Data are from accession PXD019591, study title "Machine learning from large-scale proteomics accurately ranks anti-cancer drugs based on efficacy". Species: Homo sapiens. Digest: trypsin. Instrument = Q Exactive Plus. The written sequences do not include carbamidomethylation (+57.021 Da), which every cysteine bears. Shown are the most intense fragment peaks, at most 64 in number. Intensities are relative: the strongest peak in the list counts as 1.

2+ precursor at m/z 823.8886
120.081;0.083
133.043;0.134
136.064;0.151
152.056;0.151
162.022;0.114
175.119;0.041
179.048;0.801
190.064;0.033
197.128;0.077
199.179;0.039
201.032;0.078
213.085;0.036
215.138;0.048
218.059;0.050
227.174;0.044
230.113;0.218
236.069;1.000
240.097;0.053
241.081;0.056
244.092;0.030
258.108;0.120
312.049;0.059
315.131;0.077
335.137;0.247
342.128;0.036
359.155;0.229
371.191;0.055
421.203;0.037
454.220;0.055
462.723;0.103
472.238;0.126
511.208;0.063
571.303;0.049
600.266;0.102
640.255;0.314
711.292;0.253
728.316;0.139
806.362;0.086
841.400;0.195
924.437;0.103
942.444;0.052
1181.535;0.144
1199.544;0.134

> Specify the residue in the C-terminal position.
That is cysteine (C).

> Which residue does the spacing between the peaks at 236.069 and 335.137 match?
The gap comes to 99.068. The residue that fits is valine (V), residue mass 99.068.

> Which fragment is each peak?
- imm C(cam), 133.043
- y1+, 179.048
- IT-H2O internal, 197.128
- IT internal, 215.138
- y2-H2O+, 218.059
- TQ internal, 230.113
- y2+, 236.069
- QE-H2O internal, 240.097
- NE internal, 244.092
- QE internal, 258.108
- NEA internal, 315.131
- y3+, 335.137
- TQE internal, 359.155
- QEI internal, 371.191
- ITQE internal, 472.238
- b5-NH3+, 511.208
- b6-NH3+, 640.255
- b7-NH3+, 711.292
- b7+, 728.316
- y7+, 806.362
- b8+, 841.400
- b9-H2O+, 924.437
- b9+, 942.444
- b11-H2O+, 1181.535
- b11+, 1199.544

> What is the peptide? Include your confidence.
QLGDNEAITQEIVGC - near certain, 99%

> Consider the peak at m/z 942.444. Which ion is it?
You are looking at b9+ at m/z 942.444, which corresponds to the first 9 residues (QLGDNEAIT), charge 1+.

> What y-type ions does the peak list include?
y1, y2, y3 and y7.

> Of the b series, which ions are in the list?
b7, b8, b9 and b11.

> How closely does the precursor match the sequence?
Calculated m/z: 823.8882; error: +0.5 ppm.